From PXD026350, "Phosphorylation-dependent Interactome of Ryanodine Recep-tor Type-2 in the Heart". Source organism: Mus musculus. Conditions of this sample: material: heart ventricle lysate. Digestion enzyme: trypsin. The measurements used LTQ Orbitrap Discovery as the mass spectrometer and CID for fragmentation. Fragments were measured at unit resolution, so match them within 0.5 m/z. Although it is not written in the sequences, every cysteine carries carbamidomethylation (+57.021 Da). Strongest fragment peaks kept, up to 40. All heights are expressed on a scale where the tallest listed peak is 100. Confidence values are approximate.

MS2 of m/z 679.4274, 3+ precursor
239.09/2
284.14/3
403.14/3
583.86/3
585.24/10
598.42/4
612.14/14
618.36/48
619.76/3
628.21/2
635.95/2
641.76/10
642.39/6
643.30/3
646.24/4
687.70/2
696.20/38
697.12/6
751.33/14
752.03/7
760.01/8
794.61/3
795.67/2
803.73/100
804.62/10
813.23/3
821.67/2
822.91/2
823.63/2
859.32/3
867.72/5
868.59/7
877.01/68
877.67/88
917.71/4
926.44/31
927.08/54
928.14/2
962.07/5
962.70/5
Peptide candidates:
- LAVFSQPIINKVKPQLLK: probable
Calculated monoisotopic mass: 2035.2558 Da
Mass error: +2.3 ppm
Intensity explained: 59%
Cleavages seen: 6 of 17
Protein match: Ryanodine receptor 2 (Ryr2, E9Q401)
Location: 3298-3315
Species: Mus musculus
Fragment ions:
239.09/2 = unknown
284.14/3 = b3
403.14/3 = unknown
583.86/3 = unknown
585.24/10 = y15+++
598.42/4 = y5
612.14/14 = y16-H2O+++
618.36/48 = y16+++
619.76/3 = unknown
628.21/2 = unknown
635.95/2 = unknown
641.76/10 = y17+++
642.39/6 = unknown
643.30/3 = unknown
646.24/4 = b6
687.70/2 = unknown
696.20/38 = y12++
697.12/6 = unknown
751.33/14 = y13-H2O++ or y13-NH3++
752.03/7 = unknown
760.01/8 = unknown
794.61/3 = unknown
795.67/2 = unknown
803.73/100 = y14++
804.62/10 = unknown
813.23/3 = unknown
821.67/2 = unknown
822.91/2 = unknown
823.63/2 = unknown
859.32/3 = unknown
867.72/5 = unknown
868.59/7 = unknown
877.01/68 = y15++
877.67/88 = unknown
917.71/4 = unknown
926.44/31 = y16++
927.08/54 = unknown
928.14/2 = unknown
962.07/5 = y17++
962.70/5 = unknown